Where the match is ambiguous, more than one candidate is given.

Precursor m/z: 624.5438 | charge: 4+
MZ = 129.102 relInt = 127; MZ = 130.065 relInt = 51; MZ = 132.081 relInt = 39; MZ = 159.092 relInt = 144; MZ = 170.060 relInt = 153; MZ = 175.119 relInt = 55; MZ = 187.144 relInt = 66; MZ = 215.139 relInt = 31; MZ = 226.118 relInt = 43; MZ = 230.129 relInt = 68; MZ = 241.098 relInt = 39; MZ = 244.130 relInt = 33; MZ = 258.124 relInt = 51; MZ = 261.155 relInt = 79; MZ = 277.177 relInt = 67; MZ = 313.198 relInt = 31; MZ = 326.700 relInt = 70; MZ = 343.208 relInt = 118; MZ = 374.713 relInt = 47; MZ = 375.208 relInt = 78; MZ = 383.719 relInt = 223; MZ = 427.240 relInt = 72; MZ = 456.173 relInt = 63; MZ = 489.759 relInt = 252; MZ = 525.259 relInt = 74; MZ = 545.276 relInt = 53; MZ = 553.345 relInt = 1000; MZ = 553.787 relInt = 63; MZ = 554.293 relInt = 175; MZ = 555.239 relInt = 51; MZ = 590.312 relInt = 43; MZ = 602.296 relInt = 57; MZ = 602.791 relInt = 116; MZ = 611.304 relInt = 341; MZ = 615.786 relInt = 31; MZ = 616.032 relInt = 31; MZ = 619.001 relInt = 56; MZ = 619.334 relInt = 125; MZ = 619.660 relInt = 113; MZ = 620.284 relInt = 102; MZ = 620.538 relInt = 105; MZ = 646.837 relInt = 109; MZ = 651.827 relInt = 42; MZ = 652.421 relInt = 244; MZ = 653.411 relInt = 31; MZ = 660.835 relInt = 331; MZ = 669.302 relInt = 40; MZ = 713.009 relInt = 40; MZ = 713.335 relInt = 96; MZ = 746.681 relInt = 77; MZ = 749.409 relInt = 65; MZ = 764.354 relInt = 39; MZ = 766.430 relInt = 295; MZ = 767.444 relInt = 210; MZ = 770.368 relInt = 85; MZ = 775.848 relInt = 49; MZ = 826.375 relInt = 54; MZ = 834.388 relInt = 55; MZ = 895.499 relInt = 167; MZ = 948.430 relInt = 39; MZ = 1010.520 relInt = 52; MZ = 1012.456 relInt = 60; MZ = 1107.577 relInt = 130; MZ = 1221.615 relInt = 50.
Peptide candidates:
1) WATIEDKTSGQNDSKEDTVENK	0.90
Modifications: none
Molecular formula: C103H163N29O43
Backbone bonds with an ion: 10 of 21
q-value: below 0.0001
Order taken from the database: E5-K7, S9-D13, S14-K15, E16-D17, T18-E20, N21-K22
Peak annotations:
MZ = 129.102 relInt = 127 ion = y1-H2O; MZ = 130.065 relInt = 51 ion = ?; MZ = 132.081 relInt = 39 ion = ?; MZ = 159.092 relInt = 144 ion = immonium W; MZ = 170.060 relInt = 153 ion = ?; MZ = 175.119 relInt = 55 ion = ?; MZ = 187.144 relInt = 66 ion = ?; MZ = 215.139 relInt = 31 ion = ?; MZ = 226.118 relInt = 43 ion = ?; MZ = 230.129 relInt = 68 ion = a2; MZ = 241.098 relInt = 39 ion = ?; MZ = 244.130 relInt = 33 ion = y2-NH3; MZ = 258.124 relInt = 51 ion = b2; MZ = 261.155 relInt = 79 ion = y2; MZ = 277.177 relInt = 67 ion = ?; MZ = 313.198 relInt = 31 ion = ?; MZ = 326.700 relInt = 70 ion = ?; MZ = 343.208 relInt = 118 ion = ?; MZ = 374.713 relInt = 47 ion = ?; MZ = 375.208 relInt = 78 ion = ?; MZ = 383.719 relInt = 223 ion = ?; MZ = 427.240 relInt = 72 ion = ?; MZ = 456.173 relInt = 63 ion = ?; MZ = 489.759 relInt = 252 ion = ?; MZ = 525.259 relInt = 74 ion = y9++; MZ = 545.276 relInt = 53 ion = ?; MZ = 553.345 relInt = 1000 ion = ?; MZ = 553.787 relInt = 63 ion = ?; MZ = 554.293 relInt = 175 ion = ?; MZ = 555.239 relInt = 51 ion = ?; MZ = 590.312 relInt = 43 ion = y5; MZ = 602.296 relInt = 57 ion = ?; MZ = 602.791 relInt = 116 ion = ?; MZ = 611.304 relInt = 341 ion = ?; MZ = 615.786 relInt = 31 ion = ?; MZ = 616.032 relInt = 31 ion = ?; MZ = 619.001 relInt = 56 ion = ?; MZ = 619.334 relInt = 125 ion = ?; MZ = 619.660 relInt = 113 ion = ?; MZ = 620.284 relInt = 102 ion = p-NH3++++; MZ = 620.538 relInt = 105 ion = p-NH3++++ iso1; MZ = 646.837 relInt = 109 ion = ?; MZ = 651.827 relInt = 42 ion = ?; MZ = 652.421 relInt = 244 ion = ?; MZ = 653.411 relInt = 31 ion = ?; MZ = 660.835 relInt = 331 ion = ?; MZ = 669.302 relInt = 40 ion = ?; MZ = 713.009 relInt = 40 ion = y19+++; MZ = 713.335 relInt = 96 ion = ?; MZ = 746.681 relInt = 77 ion = y20+++; MZ = 749.409 relInt = 65 ion = ?; MZ = 764.354 relInt = 39 ion = ?; MZ = 766.430 relInt = 295 ion = ?; MZ = 767.444 relInt = 210 ion = ?; MZ = 770.368 relInt = 85 ion = y21+++; MZ = 775.848 relInt = 49 ion = y14++; MZ = 826.375 relInt = 54 ion = y15++; MZ = 834.388 relInt = 55 ion = y7; MZ = 895.499 relInt = 167 ion = ?; MZ = 948.430 relInt = 39 ion = ?; MZ = 1010.520 relInt = 52 ion = ?; MZ = 1012.456 relInt = 60 ion = y18++; MZ = 1107.577 relInt = 130 ion = ?; MZ = 1221.615 relInt = 50 ion = ?.
Probable second peptide in the scan: VGRNPKNPDQDVPIPAR, charge 3, m/z 625.01; its peaks: y1 175.119, b3 313.198, y3 343.208, b4 427.240, y5 553.345, b7 766.430, y7 767.444, y8 895.499, y9 1010.520, y10 1107.577, y11 1221.615

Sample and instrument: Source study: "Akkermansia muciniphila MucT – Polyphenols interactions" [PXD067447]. The biological source of the sample is Akkermansia muciniphila ATCC BAA-835. Digested with trypsin. Which instrument and fragmentation? Orbitrap Exploris 480 and HCD.